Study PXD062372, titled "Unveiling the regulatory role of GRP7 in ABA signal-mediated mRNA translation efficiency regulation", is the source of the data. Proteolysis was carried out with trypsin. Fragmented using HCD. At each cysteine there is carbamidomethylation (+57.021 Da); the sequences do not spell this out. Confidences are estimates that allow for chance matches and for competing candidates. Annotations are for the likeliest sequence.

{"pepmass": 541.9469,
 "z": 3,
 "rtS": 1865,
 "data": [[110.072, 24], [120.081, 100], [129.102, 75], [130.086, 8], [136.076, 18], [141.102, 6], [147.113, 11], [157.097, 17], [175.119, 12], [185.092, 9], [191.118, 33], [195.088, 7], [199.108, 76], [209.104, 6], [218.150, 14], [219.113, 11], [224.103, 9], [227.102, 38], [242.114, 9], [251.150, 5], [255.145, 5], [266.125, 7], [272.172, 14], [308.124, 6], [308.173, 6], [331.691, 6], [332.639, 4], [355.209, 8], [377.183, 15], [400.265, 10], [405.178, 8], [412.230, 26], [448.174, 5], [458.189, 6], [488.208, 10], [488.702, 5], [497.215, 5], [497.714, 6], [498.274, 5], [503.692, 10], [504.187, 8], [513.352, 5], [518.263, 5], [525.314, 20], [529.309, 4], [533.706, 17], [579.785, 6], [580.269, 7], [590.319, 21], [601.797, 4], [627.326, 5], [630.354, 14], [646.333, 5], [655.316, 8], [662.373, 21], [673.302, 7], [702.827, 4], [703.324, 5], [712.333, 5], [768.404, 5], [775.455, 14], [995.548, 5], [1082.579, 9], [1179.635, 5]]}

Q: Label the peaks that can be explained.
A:
y1	147.11
y2	218.15
y3	355.21
y4	412.23
y5	525.31
y6	662.37
y6++	331.69
y7	775.46
y9	995.55
y9++	498.27
y10	1082.58
y11	1179.64
y11++	590.32
b2	219.11
y1-H2O	129.10
y1-NH3	130.09
y12-NH3++	646.33
a2	191.12
internal-PS-CO	157.10
internal-PS	185.09
internal-GH	195.09
internal-PE-CO	199.11
internal-HA	209.10
internal-PSG-H2O	224.10
internal-PE	227.10
internal-PSG	242.11
internal-LH	251.15
internal-GHA	266.13
internal-SGY	308.12
internal-HIG	308.17
internal-PSGY	405.18
internal-PSGYL	518.26
internal-PSGYLH	655.32
imm. H	110.07
imm. F	120.08
imm. Y	136.08

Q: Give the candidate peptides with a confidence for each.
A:
  FAPEPSGYLHIGHAK, probability 99%

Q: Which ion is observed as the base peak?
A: The annotation at m/z 120.081 is imm. F, which stands for the immonium ion of phenylalanine.

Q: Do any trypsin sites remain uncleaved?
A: None.

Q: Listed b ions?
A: b2.

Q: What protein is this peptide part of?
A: Glutamate--tRNA ligase, cytoplasmic (At5g26710, O82462), residues 218 to 232; number of other genes with the same peptide: 5.